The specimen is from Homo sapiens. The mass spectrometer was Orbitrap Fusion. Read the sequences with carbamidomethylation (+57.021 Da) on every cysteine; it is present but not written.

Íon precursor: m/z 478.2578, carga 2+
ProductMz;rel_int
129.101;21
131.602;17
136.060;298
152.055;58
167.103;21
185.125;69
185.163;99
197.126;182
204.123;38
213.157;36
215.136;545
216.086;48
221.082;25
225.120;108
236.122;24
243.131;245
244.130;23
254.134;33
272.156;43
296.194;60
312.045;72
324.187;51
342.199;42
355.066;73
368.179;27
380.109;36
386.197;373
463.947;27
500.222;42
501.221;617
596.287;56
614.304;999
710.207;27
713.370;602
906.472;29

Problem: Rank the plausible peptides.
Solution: ELVLDNSR[Label:13C(6)15N(4)]
Estimated probability: 99%
Also possible: none close

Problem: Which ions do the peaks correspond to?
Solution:
614.304	y(5)+
501.221	y(4)+
713.370	y(6)+
215.136	a(2)+
386.197	y(3)+
243.131	b(2)+
225.120	b(2)-H2O+
185.163	int(LV-CO)
185.125	y(1)+
596.287	y(5)-H2O+
324.187	b(3)-H2O+
272.156	y(2)+
342.199	b(3)+
213.157	int(LV)
244.130	b(2)+ isotope

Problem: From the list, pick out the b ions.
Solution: b2 and b3.

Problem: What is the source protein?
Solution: Acidic leucine-rich nuclear phosphoprotein 32 family member A (ANP32A, P39687), residues 21 to 28.